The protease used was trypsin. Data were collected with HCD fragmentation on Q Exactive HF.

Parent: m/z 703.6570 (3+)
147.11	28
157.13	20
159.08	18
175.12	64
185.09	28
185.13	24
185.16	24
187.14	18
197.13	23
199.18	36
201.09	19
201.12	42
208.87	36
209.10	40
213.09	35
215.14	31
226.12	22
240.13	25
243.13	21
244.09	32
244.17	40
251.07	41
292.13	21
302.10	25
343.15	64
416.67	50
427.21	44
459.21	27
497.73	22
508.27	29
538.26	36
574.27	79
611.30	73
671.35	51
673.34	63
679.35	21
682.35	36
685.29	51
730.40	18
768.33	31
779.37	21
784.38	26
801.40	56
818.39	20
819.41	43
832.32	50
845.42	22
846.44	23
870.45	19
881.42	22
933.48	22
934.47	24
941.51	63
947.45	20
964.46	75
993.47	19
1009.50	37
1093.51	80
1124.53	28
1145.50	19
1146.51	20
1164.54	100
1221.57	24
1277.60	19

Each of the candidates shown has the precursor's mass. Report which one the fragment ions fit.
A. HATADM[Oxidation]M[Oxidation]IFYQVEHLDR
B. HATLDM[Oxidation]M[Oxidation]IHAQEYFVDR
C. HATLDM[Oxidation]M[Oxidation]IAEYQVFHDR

It's C: HATLDM[Oxidation]M[Oxidation]IAEYQVFHDR. Ion types: b and y; matched: 2 for A, 9 for B and 16 for C.

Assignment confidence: 0.99
Ion assignments: 1164.54 is y(9), 1093.51 is y(8), 574.27 is y(4), 964.46 is y(7), 343.15 is b(6)++, 175.12 is y(1), 673.34 is y(5), 801.40 is y(6), 685.29 is b(6), 416.67 is b(7)++, 832.32 is b(7), 427.21 is y(3), 209.10 is b(2), 538.26 is b(5), 215.14 is int(TL), 768.33 is b(7)-CH4SO, 784.38 is y(6)-NH3, 185.13 is int(IA), 197.13 is int(TL-H2O), 881.42 is b(8)-CH4SO, 292.13 is int(YQ), 1146.51 is y(9)-H2O, 947.45 is y(7)-NH3, 157.13 is int(IA-CO), 1277.60 is y(10), 201.09 is int(AE), 1145.50 is b(10), 187.14 is int(TL-CO)